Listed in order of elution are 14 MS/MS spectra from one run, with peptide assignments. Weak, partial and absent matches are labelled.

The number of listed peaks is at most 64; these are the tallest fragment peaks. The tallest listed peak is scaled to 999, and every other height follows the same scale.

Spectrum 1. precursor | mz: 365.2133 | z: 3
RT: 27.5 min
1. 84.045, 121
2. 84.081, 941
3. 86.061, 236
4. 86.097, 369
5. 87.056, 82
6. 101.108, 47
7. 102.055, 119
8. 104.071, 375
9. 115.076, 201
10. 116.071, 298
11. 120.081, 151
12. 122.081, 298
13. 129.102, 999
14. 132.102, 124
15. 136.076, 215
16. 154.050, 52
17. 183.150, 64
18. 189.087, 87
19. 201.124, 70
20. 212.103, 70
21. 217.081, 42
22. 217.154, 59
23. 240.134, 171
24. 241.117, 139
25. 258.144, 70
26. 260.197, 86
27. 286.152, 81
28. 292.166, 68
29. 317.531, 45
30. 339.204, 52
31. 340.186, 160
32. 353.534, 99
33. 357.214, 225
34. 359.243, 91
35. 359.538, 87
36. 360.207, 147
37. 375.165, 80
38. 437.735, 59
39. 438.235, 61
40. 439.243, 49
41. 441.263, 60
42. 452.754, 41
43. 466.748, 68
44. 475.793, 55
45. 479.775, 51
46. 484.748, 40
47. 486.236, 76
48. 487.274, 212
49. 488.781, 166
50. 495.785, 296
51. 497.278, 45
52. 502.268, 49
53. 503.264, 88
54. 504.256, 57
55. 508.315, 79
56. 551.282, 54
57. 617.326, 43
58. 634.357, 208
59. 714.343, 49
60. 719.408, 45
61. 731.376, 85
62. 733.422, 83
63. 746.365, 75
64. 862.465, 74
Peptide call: KEVFSKVGTV
Match probability: 0.80
Explained peaks: 84.045 imm. E-H2O | 84.081 imm. K-NH3 | 101.108 a(1) | 102.055 imm. E | 120.081 imm. F | 201.124 y(2)-H2O | 240.134 b(2)-H2O | 241.117 b(2)-NH3 | 258.144 b(2) | 339.204 b(3)-H2O | 340.186 b(3)-NH3 | 357.214 b(3) | 359.538 precursor-NH3^3 | 360.207 b(6)^2 | 479.775 b(9)-H2O^2 | 488.781 b(9)^2 | 719.408 b(6)

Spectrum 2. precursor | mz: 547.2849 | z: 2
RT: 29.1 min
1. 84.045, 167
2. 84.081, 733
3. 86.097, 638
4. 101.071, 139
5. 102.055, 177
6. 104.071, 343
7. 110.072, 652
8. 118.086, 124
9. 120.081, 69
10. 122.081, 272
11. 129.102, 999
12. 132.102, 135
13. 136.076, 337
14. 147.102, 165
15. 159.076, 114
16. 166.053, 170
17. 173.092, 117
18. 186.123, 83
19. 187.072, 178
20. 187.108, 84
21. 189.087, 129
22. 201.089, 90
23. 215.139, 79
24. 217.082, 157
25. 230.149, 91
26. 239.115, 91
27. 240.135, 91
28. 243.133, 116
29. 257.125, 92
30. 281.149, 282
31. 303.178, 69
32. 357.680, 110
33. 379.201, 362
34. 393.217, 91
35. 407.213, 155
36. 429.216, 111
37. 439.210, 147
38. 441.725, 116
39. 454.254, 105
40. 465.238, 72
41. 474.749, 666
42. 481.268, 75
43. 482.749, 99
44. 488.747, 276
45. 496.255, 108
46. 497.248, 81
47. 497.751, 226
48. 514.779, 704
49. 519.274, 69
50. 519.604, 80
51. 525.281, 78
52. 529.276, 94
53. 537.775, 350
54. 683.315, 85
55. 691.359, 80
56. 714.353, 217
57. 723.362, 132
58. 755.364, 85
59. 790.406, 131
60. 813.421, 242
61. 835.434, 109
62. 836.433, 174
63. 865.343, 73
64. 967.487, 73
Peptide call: GEQRKDVYV
Match probability: 0.70
Explained peaks: 84.045 imm. E-H2O | 84.081 imm. K-NH3 | 101.071 imm. Q | 102.055 imm. E | 118.086 y(1) | 136.076 imm. Y | 159.076 a(2) | 187.072 b(2) | 281.149 y(2) | 357.680 b(6)^2 | 407.213 b(7)^2 | 454.254 y(7)^2 | 488.747 b(8)^2 | 714.353 b(6) | 813.421 b(7)

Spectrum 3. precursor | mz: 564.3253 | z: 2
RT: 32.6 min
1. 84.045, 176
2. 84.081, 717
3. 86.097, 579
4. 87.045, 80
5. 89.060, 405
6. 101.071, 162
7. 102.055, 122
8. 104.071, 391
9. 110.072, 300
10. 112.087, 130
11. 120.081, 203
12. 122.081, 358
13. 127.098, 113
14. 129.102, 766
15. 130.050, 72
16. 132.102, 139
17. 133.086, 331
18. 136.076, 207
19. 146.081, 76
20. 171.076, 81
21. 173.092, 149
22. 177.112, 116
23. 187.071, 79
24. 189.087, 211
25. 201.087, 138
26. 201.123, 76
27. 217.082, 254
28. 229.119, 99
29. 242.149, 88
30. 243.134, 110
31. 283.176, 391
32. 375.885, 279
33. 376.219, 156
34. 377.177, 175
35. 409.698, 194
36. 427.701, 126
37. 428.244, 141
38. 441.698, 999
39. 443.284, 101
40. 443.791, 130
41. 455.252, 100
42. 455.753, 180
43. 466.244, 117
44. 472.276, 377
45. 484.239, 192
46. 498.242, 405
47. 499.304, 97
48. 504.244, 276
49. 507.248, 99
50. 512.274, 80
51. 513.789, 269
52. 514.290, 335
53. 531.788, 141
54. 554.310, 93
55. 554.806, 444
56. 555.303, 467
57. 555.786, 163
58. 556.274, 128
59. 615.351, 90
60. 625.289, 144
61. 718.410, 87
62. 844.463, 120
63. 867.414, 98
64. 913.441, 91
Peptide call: no reliable match

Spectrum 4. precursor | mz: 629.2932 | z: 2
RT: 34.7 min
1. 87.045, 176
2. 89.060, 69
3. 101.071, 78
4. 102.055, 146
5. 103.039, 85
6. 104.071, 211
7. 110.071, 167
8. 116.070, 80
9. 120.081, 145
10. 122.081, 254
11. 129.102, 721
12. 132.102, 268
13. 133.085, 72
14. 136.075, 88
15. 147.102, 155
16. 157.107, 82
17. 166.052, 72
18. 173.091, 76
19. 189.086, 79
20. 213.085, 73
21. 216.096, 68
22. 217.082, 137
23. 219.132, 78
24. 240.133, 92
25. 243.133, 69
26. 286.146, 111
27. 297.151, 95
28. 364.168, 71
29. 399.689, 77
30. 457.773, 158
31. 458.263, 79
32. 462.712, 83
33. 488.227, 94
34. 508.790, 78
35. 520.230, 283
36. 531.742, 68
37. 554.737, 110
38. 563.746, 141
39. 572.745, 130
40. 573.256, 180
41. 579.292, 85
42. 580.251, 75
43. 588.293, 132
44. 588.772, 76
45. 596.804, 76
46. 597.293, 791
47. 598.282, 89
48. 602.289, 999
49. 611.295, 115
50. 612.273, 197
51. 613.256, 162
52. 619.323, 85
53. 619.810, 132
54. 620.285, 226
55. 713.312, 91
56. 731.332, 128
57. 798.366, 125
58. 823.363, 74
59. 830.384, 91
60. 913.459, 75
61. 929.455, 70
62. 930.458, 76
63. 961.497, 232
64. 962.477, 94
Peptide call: REFM(ox)KDTDSI
Match probability: 0.90
Explained peaks: 102.055 imm. E | 120.081 imm. F | 132.102 y(1) | 219.132 y(2) | 286.146 b(2) | 462.712 b(7)^2 | 520.230 b(8)^2 | 554.737 b(9)-H2O^2 | 563.746 b(9)^2 | 580.251 b(4) | 597.293 precursor-CH4SO^2 | 620.285 precursor-H2O^2 | 823.363 b(6)

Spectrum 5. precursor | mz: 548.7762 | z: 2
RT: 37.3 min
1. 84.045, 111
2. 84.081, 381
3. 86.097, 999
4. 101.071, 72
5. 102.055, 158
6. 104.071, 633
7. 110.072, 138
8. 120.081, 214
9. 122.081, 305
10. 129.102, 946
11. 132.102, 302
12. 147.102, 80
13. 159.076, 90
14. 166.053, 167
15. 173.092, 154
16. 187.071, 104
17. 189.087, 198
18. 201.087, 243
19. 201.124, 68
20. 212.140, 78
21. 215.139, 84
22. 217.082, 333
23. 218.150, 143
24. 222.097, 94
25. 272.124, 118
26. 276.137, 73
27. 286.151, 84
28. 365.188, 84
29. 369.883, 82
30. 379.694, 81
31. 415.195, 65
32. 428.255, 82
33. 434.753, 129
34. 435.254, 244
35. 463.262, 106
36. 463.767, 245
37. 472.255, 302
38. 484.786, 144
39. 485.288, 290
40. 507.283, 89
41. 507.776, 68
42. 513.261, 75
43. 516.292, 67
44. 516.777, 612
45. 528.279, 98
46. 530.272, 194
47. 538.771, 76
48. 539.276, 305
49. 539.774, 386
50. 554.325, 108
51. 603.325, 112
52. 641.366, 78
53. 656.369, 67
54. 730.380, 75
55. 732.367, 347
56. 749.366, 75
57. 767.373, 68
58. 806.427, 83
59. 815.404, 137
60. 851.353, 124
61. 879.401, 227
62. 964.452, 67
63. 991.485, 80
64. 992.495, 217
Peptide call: RELGFEM(ox)KA
Match probability: 0.70
Explained peaks: 84.045 imm. E-H2O | 84.081 imm. K-NH3 | 86.097 imm. L/I | 102.055 imm. E | 120.081 imm. F | 201.124 y(2)-NH3 | 218.150 y(2) | 286.151 b(2) | 365.188 y(3) | 516.777 precursor-CH4SO^2 | 539.774 precursor-H2O^2 | 603.325 b(5) | 732.367 b(6) | 815.404 b(7)-CH4SO | 879.401 b(7)

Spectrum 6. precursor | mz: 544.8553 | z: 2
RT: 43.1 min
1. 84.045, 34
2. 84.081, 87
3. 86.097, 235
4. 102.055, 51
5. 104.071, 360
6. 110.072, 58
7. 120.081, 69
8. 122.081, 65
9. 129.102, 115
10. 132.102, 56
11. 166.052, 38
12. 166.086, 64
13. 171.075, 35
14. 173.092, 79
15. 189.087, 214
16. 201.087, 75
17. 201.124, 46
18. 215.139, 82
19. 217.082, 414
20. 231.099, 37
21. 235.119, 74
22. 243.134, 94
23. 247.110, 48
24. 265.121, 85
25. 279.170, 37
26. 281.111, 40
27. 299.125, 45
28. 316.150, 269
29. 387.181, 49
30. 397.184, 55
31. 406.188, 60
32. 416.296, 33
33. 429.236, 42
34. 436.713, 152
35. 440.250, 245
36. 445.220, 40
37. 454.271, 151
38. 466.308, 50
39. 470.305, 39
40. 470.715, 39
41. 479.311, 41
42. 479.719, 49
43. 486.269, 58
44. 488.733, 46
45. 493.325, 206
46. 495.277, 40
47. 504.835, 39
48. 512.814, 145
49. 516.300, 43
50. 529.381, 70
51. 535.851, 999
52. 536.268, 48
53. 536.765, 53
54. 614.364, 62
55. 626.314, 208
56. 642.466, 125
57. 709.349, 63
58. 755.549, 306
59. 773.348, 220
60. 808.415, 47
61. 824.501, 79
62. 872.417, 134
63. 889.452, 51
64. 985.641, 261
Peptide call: unassigned

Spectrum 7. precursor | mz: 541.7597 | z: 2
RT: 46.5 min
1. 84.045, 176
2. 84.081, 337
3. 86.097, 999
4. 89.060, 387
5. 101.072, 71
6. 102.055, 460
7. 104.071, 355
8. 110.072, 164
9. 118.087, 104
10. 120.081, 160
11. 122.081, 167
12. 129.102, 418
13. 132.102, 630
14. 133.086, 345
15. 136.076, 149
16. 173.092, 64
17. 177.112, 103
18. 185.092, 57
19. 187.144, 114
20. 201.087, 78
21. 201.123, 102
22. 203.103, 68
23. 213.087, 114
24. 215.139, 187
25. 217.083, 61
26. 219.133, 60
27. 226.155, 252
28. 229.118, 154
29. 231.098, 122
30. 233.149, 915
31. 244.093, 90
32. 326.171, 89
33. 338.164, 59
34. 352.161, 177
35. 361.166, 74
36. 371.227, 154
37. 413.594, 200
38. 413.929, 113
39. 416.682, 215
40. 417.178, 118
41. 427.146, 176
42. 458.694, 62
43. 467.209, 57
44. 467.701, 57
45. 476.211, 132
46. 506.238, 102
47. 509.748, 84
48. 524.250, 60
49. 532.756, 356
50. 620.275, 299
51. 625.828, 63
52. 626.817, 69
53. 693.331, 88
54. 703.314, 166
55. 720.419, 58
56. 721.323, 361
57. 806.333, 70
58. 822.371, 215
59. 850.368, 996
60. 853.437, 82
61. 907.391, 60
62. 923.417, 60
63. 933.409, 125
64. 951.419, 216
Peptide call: RDFSNTETL
Match probability: 0.90
Explained peaks: 84.045 imm. E-H2O | 86.097 imm. L/I | 102.055 imm. E | 120.081 imm. F | 132.102 y(1) | 203.103 int. TE-CO | 213.087 int. TE-H2O | 215.139 y(2)-H2O | 231.098 int. TE | 233.149 y(2) | 352.161 b(6)-H2O^2 | 361.166 b(6)^2 | 416.682 b(7)-H2O^2 | 417.178 b(7)-NH3^2 | 467.209 b(8)-H2O^2 | 467.701 b(8)-NH3^2 | 476.211 b(8)^2 | 506.238 b(4) | 532.756 precursor-H2O^2 | 620.275 b(5) | 693.331 a(6) | 703.314 b(6)-H2O | 721.323 b(6) | 822.371 a(7) | 850.368 b(7) | 923.417 a(8) | 933.409 b(8)-H2O | 951.419 b(8)

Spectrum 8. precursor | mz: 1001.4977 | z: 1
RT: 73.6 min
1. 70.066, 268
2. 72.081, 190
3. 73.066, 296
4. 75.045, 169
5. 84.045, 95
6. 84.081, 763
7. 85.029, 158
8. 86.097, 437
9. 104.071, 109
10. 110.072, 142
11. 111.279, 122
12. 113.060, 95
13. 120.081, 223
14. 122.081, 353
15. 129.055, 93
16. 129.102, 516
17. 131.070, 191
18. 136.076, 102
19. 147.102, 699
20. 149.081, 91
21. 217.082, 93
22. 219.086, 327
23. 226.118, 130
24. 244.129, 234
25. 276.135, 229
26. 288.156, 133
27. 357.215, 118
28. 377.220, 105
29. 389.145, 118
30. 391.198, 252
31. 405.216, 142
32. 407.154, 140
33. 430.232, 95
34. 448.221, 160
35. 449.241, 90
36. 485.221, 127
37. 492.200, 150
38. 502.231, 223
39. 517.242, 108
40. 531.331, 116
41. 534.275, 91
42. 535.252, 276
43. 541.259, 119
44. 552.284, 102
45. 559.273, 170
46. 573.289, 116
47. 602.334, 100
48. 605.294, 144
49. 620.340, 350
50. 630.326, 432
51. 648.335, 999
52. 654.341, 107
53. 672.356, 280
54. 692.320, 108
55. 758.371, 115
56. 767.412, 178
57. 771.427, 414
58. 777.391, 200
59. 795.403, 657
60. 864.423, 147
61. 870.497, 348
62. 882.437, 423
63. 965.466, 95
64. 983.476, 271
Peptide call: KDFGSIFST
Match probability: 0.99
Explained peaks: 84.081 imm. K-NH3 | 86.097 imm. L/I | 120.081 imm. F | 244.129 b(2) | 391.198 b(3) | 405.216 int. FGSI | 407.154 int. DFGS | 448.221 b(4) | 449.241 y(4)-H2O | 517.242 b(5)-H2O | 535.252 b(5) | 620.340 a(6) | 630.326 b(6)-H2O | 648.335 b(6) | 758.371 y(7) | 767.412 a(7) | 777.391 b(7)-H2O | 795.403 b(7) | 864.423 b(8)-H2O | 882.437 b(8) | 983.476 precursor-H2O

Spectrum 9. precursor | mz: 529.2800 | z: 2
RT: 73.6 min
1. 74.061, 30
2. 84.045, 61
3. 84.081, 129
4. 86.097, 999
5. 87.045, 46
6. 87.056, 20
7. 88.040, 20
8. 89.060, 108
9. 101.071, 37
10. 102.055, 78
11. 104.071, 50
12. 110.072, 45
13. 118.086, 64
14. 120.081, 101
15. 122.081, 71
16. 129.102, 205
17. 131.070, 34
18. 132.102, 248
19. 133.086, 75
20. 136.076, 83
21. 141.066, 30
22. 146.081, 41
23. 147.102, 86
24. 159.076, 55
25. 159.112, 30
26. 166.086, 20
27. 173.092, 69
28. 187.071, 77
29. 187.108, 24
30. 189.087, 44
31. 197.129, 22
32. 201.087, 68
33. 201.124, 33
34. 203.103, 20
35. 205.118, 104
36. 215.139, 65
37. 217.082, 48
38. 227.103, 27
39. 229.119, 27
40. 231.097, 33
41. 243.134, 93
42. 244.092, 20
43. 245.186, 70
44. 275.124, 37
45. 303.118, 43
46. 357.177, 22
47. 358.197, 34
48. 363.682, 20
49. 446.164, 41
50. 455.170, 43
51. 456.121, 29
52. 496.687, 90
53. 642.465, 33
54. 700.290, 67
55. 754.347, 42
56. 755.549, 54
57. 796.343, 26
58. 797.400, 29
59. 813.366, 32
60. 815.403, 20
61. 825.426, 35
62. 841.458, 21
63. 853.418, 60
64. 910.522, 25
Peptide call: AEQQNELIL
Match probability: 0.45
Explained peaks: 84.045 imm. E-H2O | 86.097 imm. L/I | 87.056 imm. N | 101.071 imm. Q | 102.055 imm. E | 132.102 y(1) | 173.092 a(2) | 201.087 b(2) | 245.186 y(2) | 357.177 int. NEL | 700.290 b(6) | 796.343 b(7)-NH3 | 813.366 b(7)

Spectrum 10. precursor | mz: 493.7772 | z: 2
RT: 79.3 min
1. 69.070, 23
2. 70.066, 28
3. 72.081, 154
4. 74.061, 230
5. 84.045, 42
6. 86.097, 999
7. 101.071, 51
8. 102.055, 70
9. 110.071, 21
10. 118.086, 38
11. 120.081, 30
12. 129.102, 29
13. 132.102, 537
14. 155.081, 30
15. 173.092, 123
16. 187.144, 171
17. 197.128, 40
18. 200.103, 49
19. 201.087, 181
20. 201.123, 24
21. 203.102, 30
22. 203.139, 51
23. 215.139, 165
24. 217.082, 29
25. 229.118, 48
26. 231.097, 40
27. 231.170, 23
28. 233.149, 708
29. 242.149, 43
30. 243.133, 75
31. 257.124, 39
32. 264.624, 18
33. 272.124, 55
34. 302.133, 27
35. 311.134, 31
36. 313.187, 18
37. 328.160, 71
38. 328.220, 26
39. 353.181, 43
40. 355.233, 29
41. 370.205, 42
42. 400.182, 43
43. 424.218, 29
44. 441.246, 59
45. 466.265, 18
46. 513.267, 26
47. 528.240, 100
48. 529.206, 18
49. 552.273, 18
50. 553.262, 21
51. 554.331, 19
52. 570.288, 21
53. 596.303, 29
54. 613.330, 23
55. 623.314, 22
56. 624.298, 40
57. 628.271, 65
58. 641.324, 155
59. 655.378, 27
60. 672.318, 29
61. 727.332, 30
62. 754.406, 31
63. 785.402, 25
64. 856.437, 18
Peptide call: AEAQQLITI
Match probability: 0.98
Explained peaks: 74.061 imm. T | 84.045 imm. E-H2O | 86.097 imm. L/I | 101.071 imm. Q | 102.055 imm. E | 132.102 y(1) | 173.092 a(2) | 200.103 int. AQ | 201.087 b(2) | 215.139 y(2)-H2O | 233.149 y(2) | 242.149 int. QL | 257.124 int. QQ | 272.124 b(3) | 328.160 int. AQQ | 328.220 y(3)-H2O | 355.233 int. QLI | 400.182 b(4) | 441.246 int. AQQL | 528.240 b(5) | 613.330 a(6) | 623.314 b(6)-H2O | 624.298 b(6)-NH3 | 641.324 b(6) | 754.406 b(7)

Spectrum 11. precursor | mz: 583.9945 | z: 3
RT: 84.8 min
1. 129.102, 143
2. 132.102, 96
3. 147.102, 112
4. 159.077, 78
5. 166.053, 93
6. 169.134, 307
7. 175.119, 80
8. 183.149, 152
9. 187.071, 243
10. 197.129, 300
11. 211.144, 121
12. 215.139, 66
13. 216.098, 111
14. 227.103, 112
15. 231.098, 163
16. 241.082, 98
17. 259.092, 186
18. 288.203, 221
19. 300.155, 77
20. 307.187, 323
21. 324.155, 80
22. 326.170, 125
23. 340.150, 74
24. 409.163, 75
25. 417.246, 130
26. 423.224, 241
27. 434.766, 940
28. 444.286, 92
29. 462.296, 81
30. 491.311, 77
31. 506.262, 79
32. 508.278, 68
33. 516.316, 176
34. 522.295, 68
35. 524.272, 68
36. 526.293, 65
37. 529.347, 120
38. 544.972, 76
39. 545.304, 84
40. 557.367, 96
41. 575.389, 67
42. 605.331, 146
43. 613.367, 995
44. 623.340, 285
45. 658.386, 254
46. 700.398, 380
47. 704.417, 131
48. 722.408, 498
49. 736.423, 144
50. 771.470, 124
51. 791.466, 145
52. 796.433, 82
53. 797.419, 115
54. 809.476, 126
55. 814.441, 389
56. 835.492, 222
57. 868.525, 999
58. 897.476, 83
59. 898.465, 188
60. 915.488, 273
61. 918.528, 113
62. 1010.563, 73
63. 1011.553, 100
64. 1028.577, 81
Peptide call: unassigned

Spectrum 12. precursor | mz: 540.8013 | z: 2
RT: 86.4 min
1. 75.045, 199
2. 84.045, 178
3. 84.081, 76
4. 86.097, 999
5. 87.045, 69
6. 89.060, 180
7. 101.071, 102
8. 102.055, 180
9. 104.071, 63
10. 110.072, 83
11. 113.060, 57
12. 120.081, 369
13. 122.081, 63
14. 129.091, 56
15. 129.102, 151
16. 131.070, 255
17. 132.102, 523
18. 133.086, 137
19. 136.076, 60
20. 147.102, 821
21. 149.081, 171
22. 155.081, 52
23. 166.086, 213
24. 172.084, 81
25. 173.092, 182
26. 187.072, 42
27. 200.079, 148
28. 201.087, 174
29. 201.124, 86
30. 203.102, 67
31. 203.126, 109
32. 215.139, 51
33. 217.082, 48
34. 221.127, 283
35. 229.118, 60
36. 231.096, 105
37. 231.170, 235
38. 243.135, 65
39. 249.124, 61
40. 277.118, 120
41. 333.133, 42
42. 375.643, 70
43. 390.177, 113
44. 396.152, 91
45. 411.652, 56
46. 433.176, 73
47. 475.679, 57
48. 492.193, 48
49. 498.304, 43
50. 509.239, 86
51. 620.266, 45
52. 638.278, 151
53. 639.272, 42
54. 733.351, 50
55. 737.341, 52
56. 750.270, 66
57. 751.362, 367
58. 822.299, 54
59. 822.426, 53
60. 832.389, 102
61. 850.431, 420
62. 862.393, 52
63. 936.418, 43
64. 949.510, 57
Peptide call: EEHIELVVL
Match probability: 0.95
Explained peaks: 84.045 imm. E-H2O | 86.097 imm. L/I | 102.055 a(1) | 110.072 imm. H | 132.102 y(1) | 231.096 a(2) | 231.170 y(2) | 396.152 b(3) | 509.239 b(4) | 620.266 b(5)-H2O | 638.278 b(5) | 733.351 b(6)-H2O | 751.362 b(6) | 850.431 b(7)

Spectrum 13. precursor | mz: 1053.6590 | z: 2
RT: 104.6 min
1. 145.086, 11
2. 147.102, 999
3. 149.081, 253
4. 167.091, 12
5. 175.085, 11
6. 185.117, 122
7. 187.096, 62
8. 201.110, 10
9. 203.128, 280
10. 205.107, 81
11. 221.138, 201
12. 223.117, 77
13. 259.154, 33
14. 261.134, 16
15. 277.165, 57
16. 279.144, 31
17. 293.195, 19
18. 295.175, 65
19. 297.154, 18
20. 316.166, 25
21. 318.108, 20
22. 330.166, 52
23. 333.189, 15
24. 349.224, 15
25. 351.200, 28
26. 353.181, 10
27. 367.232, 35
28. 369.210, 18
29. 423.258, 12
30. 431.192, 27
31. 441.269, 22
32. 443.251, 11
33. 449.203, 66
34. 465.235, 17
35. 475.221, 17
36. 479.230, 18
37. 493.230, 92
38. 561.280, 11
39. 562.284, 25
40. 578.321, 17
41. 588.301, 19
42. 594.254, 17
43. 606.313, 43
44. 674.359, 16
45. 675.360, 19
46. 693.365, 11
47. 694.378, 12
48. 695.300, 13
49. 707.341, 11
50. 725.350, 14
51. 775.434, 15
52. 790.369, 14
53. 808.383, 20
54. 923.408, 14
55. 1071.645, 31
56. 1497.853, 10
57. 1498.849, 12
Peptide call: unidentified

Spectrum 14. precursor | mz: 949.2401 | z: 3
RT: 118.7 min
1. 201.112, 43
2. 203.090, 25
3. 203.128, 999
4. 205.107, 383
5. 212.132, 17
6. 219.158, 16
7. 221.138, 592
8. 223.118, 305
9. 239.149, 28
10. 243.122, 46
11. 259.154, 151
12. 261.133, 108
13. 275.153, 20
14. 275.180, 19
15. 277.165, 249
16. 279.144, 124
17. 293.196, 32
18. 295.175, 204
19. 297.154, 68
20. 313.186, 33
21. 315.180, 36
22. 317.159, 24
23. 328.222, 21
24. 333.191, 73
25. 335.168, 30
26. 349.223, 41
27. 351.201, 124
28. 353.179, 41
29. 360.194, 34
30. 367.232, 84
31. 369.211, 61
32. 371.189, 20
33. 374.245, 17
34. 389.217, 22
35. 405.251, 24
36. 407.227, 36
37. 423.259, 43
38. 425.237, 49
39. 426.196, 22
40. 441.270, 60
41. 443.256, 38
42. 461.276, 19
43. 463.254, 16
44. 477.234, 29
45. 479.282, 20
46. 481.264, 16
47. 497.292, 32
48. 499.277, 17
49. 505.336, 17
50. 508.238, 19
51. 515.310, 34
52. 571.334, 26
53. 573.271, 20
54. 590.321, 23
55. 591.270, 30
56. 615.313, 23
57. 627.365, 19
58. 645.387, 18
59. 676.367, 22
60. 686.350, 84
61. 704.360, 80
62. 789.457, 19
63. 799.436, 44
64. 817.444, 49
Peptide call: no confident match

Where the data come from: Sampled organism(s): Homo sapiens. Digestion protocol: none (no protease). Acquisition details: instrument Q Exactive, fragmentation HCD.